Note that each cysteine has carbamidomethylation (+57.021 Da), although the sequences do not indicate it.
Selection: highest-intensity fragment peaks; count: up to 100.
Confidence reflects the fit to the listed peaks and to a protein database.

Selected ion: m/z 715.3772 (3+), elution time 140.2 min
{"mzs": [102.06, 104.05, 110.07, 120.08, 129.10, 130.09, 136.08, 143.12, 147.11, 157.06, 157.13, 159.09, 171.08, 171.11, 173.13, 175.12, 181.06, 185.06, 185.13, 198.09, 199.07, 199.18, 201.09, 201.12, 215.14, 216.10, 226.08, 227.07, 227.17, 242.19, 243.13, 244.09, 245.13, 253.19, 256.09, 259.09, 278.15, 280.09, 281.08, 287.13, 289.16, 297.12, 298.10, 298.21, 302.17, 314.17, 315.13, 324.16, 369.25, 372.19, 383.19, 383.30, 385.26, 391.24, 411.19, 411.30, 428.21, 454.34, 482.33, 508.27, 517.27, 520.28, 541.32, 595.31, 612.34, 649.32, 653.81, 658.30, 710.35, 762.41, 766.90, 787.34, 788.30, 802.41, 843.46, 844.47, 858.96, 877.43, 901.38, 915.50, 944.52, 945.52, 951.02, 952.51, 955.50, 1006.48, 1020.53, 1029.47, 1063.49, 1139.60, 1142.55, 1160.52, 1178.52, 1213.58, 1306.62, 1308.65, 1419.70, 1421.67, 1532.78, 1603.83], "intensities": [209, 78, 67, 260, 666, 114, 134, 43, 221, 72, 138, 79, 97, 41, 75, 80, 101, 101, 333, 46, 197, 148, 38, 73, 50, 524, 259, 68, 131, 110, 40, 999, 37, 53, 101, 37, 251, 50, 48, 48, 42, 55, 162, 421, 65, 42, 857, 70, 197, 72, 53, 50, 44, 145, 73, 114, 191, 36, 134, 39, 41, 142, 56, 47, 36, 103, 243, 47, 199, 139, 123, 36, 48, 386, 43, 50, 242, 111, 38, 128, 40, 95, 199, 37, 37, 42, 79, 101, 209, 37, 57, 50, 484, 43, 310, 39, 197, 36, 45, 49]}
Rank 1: NEALIALLKDGEDLEELMK
Match confidence: confident
PTMs: none; Calculated mass: 2143.1082 Da; Mass error: +0.7 ppm; Intensity explained: 76%; Cleavages seen: 17 of 18; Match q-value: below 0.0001; Protein: Plastin-1 (Pls1, Q3V0K9); Position in protein: 247-265; Protein's organism: Mus musculus; Measured neutral mass: 2143.110 Da; Residues the ladder does not order: N1-E2
Peak identities:
imm E 102.06
imm M 104.05
y1-H2O+ 129.10
y1-NH3+ 130.09
y1+ 147.11
AL-CO internal 157.13
AL internal 185.13
LI-CO internal 199.18
EA internal 201.09
LE-CO internal 215.14
a2+ 216.10
b2-H2O+ 226.08
b2-NH3+ 227.07
LI internal 227.17
LK internal 242.19
LE internal 243.13
b2+ 244.09
EE internal 259.09
y2+ 278.15
a3+ 287.13
b3-H2O+ 297.12
b3-NH3+ 298.10
ALI internal 298.21
EAL internal 314.17
b3+ 315.13
ALIA internal 369.25
y3+ 391.24
b4-NH3+ 411.19
LIAL internal 411.30
b4+ 428.21
y4+ 520.28
b10++ 541.32
b6-NH3+ 595.31
b6+ 612.34
y5+ 649.32
y11++ 653.81
y12++ 710.35
y6+ 762.41
y13++ 766.90
y14++ 802.41
y15++ 858.96
y7+ 877.43
y16++ 915.50
y17++ 951.02
y8+ 1006.48
y9+ 1063.49
y10-H2O+ 1160.52
y10+ 1178.52
y11+ 1306.62
y12+ 1419.70
y13+ 1532.78
y14+ 1603.83

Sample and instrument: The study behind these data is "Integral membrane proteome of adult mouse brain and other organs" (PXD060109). The sample material stems from Mus musculus. The sample: genotype: wild type; material: kidney; extract: integral membrane fraction (carbonate-extracted); time: adult. The protease used was trypsin.